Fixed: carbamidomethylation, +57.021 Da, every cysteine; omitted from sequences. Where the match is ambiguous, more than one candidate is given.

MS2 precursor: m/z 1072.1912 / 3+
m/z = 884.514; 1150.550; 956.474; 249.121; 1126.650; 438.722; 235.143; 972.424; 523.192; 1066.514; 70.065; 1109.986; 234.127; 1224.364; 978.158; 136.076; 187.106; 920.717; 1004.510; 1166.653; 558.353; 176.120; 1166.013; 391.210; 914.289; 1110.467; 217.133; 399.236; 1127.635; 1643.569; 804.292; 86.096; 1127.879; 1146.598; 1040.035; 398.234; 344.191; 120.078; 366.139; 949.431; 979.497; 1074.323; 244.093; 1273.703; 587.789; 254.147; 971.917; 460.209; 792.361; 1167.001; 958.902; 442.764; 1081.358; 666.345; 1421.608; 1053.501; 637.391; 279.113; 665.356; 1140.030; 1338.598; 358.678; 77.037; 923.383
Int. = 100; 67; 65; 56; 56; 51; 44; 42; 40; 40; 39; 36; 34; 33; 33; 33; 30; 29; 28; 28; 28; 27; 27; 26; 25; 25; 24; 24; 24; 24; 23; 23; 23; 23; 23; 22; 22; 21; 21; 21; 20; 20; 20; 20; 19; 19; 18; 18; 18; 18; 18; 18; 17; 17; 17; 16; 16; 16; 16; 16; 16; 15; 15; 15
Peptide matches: {"GVDKDLFVHYMFMDNEFELPTGAGLQLK": "60%"}
Observed mass: 3213.552 Da
Fragment matches:
ion	m/z
imm(P)	70.065
imm(L/I)	86.096
imm(F)	120.078
imm(Y)	136.076
b5-H2O²⁺	249.121
y9²⁺	442.764
y5	558.353
b10²⁺	587.789
b13²⁺	792.361
y9	884.514
precursor-NH3³⁺	1066.514
y11	1126.650
b19²⁺	1166.013
y12	1273.703

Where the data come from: Protease for the digest: trypsin. Spectra were acquired by CID fragmentation.